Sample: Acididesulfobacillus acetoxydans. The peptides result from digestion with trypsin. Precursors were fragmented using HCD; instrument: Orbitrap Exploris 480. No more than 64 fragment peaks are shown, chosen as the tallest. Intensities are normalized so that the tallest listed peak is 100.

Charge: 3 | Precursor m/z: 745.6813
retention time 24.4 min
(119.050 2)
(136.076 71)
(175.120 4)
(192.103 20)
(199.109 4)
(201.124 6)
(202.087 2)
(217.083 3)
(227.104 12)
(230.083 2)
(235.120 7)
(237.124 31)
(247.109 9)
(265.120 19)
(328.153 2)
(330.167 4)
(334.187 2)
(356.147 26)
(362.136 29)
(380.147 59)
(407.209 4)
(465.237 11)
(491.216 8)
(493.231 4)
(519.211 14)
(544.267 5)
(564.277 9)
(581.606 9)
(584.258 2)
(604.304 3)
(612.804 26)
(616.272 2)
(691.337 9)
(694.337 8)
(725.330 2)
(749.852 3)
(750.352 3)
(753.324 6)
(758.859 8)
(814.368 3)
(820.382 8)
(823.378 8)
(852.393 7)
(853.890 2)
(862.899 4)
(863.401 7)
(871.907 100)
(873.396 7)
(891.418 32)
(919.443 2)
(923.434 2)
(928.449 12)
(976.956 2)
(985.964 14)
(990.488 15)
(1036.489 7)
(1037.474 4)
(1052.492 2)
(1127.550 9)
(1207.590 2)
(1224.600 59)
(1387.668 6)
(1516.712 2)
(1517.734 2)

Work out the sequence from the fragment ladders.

The neutral mass calculated from the precursor m/z 745.6813 and charge 3+ is 2234.022 Da.

Stepping through the y ions from the C-terminus, beginning from water plus a proton (19.018):
y1 175.120: +156.102 = R
y3 407.209: +232.089 = a gap that fits M + T (order open)
y4 544.267: +137.058 = H
y5 691.337: +147.070 = F
y6 820.382: +129.045 = E
y7 891.418: +71.036 = A
y8 990.488: +99.070 = V
y9 1127.550: +137.062 = H
y10 1224.600: +97.050 = P
y11 1387.668: +163.068 = Y
y12 1516.712: +129.044 = E
The last y ion falls 718.32 short of MH+, which corresponds to a gap of unknown composition

Beginning at a proton (1.007), read the b ions from the N-terminus:
b2 265.120: +264.113 = a gap that fits T + Y (order open)
b3 380.147: +115.027 = D
b4 493.231: +113.084 = L/I

From b 493.231, y 1516.712 and the neutral mass: 226.09 = a gap that fits E + P (order open)

Sequence with mass gaps: {264.113}DL{226.09}EYPHVAEFH{232.089}R. Mass does not tell L from I, so L stands for either.

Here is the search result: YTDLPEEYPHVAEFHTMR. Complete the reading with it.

264.113 = YT (calculated 264.111)
226.09 = PE (calculated 226.095)
232.089 = TM (calculated 232.088)
Peptide mass: 2234.010 Da (calculated).

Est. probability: 99%
Peak labels: 175.120 [y1+], 407.209 [y3+], 544.267 [y4+], 691.337 [y5+], 820.382 [y6+], 891.418 [y7+], 990.488 [y8+], 1127.550 [y9+], 564.277 [y9++], 1224.600 [y10+], 612.804 [y10++], 1387.668 [y11+], 694.337 [y11++], 1516.712 [y12+], 758.859 [y12++], 823.378 [y13++], 871.907 [y14++], 928.449 [y15++], 985.964 [y16++], 1036.489 [y17++], 265.120 [b2+], 380.147 [b3+], 493.231 [b4+], 749.852 [y12-H2O++], 814.368 [y13-H2O++], 862.899 [y14-H2O++], 863.401 [y14-NH3++], 919.443 [y15-H2O++], 976.956 [y16-H2O++], 247.109 [b2-H2O+], 362.136 [b3-H2O+], 237.124 [a2+], 465.237 [a4+], 199.109 [internal-PE-CO], 217.083 [internal-TD], 227.104 [internal-PE], 235.120 [internal-PH], 330.167 [internal-TDL], 334.187 [internal-PHV], 356.147 [internal-PEE], 519.211 [internal-PEEY], 753.324 [internal-PEEYPH], 136.076 [imm(Y)], 750.352 [y12-H2O++ isotope]